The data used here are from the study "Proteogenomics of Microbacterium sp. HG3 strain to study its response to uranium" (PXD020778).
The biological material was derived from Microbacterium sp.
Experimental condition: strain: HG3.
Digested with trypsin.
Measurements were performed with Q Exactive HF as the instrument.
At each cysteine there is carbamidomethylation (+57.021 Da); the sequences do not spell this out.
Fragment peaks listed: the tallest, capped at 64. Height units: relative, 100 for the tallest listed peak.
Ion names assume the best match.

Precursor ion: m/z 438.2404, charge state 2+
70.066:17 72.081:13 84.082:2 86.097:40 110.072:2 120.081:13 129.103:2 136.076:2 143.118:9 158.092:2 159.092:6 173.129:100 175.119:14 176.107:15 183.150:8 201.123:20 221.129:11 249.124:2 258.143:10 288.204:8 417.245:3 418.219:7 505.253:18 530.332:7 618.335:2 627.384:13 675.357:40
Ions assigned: 175.119 [y1 +R] | 418.219 [y3 +GW] | 505.253 [y4 +S] | 618.335 [y5 +L] | 675.357 [y6 +G] | 201.123 [b2 +SL] | 258.143 [b3 +G] | 158.092 [y1-NH3] | 173.129 [a2] | 86.097 [immonium L/I] | 159.092 [immonium W]
Leading candidate: SLGLSGWR 0.99
PTMs: none
Error: +0.2 ppm
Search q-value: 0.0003
Observed mass: 874.466 Da
Order not fixed by the main ion series: S1-L2, G6-W7